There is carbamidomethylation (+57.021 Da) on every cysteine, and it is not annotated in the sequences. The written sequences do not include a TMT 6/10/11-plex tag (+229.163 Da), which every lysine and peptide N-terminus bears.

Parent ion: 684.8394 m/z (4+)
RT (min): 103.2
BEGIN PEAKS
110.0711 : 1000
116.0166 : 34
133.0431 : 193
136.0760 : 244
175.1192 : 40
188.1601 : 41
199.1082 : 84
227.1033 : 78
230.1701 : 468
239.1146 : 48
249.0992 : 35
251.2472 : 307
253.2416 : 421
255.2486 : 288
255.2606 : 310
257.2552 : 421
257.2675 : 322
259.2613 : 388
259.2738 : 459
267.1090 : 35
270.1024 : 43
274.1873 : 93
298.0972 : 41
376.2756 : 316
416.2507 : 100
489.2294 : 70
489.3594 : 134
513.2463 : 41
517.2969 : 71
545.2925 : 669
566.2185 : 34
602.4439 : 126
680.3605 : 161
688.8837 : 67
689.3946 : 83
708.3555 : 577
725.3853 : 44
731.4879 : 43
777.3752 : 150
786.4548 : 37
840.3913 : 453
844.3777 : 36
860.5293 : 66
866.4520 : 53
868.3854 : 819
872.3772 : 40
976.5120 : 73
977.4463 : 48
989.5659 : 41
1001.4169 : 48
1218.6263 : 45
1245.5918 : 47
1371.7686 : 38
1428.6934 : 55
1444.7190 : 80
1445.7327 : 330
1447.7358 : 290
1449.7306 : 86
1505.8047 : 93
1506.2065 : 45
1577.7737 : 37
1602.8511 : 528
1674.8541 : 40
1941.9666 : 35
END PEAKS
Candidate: WEYCHEPESGSREEELLK (near certain, 99%)
Modifications: only the fixed ones | Formula: C114[13C]8H184N28[15N]2O39S | Calculated monoisotopic mass: 2735.3267 Da | Error: +0.7 ppm | Share of listed intensity explained: 57% | Protein's organism: Mytilus galloprovincialis | Measured neutral mass: 2735.328 Da | Order taken from the database: S9-R12
Peak assignments: 376.2756 -> y1, 489.3594 -> y2, 602.4439 -> y3, 731.4879 -> y4, 860.5293 -> y5, 989.5659 -> y6, 688.8837 -> y10^2, 1505.8047 -> y11, 1602.8511 -> y12, 866.4520 -> y13^2, 416.2507 -> b1, 545.2925 -> b2, 708.3555 -> b3, 868.3854 -> b4, 517.2969 -> a2, 680.3605 -> a3, 840.3913 -> a4, 199.1082 -> EP-CO internal, 227.1033 -> EP internal, 239.1146 -> HE-CO internal, 249.0992 -> HE-H2O internal, 267.1090 -> HE internal, 270.1024 -> CH-CO internal, 298.0972 -> CH internal, 110.0711 -> imm. H, 133.0431 -> imm. C(cam), 136.0760 -> imm. Y, 230.1701 -> cleaved tag

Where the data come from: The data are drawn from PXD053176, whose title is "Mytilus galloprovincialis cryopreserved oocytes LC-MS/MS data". The sample was obtained from Mytilus galloprovincialis. Sample details: material: oocytes; multiplexed conditions: seawater control, DMSO 1.5 M, ethylene glycol 1.5 M, each cryoprotectant with flash freezing or monitored slow freezing; fraction: 3. Enzymatic digestion was performed using trypsin. Measurements were performed with LTQ Orbitrap Elite as the instrument.